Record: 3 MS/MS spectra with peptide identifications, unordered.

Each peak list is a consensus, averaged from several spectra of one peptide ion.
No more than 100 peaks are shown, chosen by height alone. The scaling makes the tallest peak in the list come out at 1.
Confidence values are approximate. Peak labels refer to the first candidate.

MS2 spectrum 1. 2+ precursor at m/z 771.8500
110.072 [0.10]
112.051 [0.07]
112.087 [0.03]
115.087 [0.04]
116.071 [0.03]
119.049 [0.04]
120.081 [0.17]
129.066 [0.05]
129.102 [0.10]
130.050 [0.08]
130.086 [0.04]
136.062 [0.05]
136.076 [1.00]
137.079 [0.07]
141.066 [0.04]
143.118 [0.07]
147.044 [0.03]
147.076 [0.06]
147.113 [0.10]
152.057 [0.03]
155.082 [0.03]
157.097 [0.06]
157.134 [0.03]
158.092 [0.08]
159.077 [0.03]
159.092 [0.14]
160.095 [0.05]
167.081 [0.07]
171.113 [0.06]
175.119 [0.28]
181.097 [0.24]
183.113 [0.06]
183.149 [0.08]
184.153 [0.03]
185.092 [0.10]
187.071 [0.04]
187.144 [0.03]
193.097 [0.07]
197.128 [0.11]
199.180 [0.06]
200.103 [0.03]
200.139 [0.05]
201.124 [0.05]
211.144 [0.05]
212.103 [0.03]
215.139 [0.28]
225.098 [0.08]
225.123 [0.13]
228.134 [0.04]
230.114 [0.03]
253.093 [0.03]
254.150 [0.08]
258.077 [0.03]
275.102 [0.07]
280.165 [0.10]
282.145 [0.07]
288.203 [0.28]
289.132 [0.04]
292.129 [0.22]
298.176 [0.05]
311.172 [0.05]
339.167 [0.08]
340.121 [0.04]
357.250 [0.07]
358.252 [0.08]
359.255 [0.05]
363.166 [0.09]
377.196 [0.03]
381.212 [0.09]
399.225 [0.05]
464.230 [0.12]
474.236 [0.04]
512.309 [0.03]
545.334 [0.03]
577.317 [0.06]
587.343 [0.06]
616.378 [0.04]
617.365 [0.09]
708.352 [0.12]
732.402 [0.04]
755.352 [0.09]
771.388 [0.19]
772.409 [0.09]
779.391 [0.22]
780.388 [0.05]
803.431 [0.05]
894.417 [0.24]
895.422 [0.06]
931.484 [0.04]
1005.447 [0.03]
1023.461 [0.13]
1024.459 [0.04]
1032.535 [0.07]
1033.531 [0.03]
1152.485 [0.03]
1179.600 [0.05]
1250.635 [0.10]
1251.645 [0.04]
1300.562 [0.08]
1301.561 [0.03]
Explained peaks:
175.12  y1
377.20  y3
464.23  y4
577.32  y5
708.35  y6
779.39  y7
894.42  y8
1023.46  y9
1300.56  y12
158.09  y1-NH3
289.13  y2-NH3
1005.45  y9-H2O
225.12  b2-H2O
282.15  b3-H2O
339.17  b4-H2O
215.14  a2
228.13  int LGG
112.09  imm(R-NH3)
136.08  imm(Y)
137.08  imm(Y) iso1
780.39  y7 iso1
895.42  y8 iso1
1024.46  y9 iso1
1301.56  y12 iso1
Proposed peptides:
#1 ELGGYEN(deam)AMISAMR | confident, 99%
Elemental formula: C64H103N17O23S2

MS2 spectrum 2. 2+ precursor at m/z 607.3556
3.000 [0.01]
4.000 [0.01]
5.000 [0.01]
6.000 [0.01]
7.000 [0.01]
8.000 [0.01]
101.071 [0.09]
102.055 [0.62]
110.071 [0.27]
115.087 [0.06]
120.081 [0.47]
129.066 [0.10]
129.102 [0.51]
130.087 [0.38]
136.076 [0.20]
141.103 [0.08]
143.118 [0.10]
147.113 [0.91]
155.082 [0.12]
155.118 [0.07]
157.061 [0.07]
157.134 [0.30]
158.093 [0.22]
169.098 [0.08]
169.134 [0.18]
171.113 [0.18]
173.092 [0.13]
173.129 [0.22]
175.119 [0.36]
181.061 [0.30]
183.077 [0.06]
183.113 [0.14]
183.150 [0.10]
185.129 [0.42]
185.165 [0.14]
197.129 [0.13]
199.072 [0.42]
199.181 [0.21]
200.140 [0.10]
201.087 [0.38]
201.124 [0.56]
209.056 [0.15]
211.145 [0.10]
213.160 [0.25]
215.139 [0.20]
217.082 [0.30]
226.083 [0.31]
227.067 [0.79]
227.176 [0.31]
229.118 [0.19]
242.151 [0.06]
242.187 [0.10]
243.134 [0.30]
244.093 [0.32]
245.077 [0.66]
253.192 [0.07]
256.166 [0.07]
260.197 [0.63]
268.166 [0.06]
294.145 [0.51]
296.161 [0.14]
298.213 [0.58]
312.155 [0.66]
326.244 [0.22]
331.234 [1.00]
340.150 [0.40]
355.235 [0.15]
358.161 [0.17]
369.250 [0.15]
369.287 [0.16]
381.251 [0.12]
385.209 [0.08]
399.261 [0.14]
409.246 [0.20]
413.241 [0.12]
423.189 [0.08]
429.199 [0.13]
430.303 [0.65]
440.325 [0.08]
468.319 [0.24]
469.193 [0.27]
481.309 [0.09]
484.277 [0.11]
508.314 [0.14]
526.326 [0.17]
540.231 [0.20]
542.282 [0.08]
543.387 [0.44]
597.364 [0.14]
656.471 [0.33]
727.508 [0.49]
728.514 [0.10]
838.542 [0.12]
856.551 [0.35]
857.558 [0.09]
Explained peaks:
147.11  y1
260.20  y2
331.23  y3
430.30  y4
543.39  y5
656.47  y6
727.51  y7
856.55  y8
245.08  b2
358.16  b3
129.10  y1-H2O
130.09  y1-NH3
242.19  y2-H2O
838.54  y8-H2O
227.07  b2-H2O
340.15  b3-H2O
469.19  b4-H2O
540.23  b5-H2O
102.06  a1
217.08  a2
298.21  int ALL
326.24  int LLV
429.20  int N(deam)LEA
728.51  y7 iso1
857.56  y8 iso1
Proposed peptides:
#1 EN(deam)LEALLVALK | confident, 99%
Elemental formula: C55H96N12O18

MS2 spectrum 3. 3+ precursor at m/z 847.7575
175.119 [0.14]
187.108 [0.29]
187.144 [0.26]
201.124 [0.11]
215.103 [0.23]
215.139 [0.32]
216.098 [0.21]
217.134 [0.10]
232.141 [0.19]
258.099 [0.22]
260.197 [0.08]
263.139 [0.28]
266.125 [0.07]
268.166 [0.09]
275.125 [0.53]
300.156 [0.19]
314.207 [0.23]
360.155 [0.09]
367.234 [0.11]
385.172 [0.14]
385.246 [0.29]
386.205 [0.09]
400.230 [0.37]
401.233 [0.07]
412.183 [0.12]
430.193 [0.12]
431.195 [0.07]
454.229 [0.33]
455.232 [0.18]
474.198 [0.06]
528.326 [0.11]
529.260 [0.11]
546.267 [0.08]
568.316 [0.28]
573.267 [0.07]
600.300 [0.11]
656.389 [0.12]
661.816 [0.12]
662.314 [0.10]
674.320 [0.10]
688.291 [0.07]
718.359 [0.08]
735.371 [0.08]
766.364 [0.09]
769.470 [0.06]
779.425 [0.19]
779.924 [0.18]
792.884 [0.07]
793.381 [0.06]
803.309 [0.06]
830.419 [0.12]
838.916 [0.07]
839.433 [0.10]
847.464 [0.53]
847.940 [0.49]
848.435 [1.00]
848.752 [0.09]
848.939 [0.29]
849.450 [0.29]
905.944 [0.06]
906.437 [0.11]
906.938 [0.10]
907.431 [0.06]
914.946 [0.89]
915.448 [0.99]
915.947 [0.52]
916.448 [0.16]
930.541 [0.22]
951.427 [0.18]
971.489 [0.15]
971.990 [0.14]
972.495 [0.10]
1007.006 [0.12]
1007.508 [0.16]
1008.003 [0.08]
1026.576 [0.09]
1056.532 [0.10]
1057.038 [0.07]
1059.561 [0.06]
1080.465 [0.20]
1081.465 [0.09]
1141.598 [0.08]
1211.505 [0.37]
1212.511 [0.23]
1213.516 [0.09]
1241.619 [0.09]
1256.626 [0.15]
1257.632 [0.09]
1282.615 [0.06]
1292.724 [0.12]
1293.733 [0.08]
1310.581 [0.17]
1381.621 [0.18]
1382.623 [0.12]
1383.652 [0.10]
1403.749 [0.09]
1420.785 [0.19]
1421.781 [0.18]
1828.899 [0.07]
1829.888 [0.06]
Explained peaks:
175.12  y1
400.23  y3
528.33  y4
656.39  y5
769.47  y6
1026.58  y8
1141.60  y9
1256.63  y10
735.37  y12++
792.88  y13++
1828.90  y15
914.95  y15++
971.49  y16++
1007.01  y17++
1056.53  y18++
215.10  b2
430.19  b4
529.26  b5
600.30  b6
905.94  y15-H2O++
906.44  y15-NH3++
412.18  b4-H2O
1383.65  b13-NH3
187.11  a2
360.16  int PFD
386.21  int SQVA
474.20  int PFDN
573.27  int PFDNV
688.29  int PFDNVD
401.23  y3 iso1
431.20  b4 iso1
793.38  y13++ iso1
906.94  y15-NH3++ iso1
907.43  y15-NH3++ iso2
915.45  y15++ iso1
915.95  y15++ iso2
916.45  y15++ iso3
971.99  y16++ iso1
972.50  y16++ iso2
1007.51  y17++ iso1
1008.00  y17++ iso2
1057.04  y18++ iso1
1257.63  y10 iso1
1829.89  y15 iso1
Proposed peptides:
#1 DVSQVAIPFDNVDDEQIQKPQR | confident, 99%
Elemental formula: C109H173N31O39

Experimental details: The analysed material came from Escherichia coli. Fragmentation was done with HCD.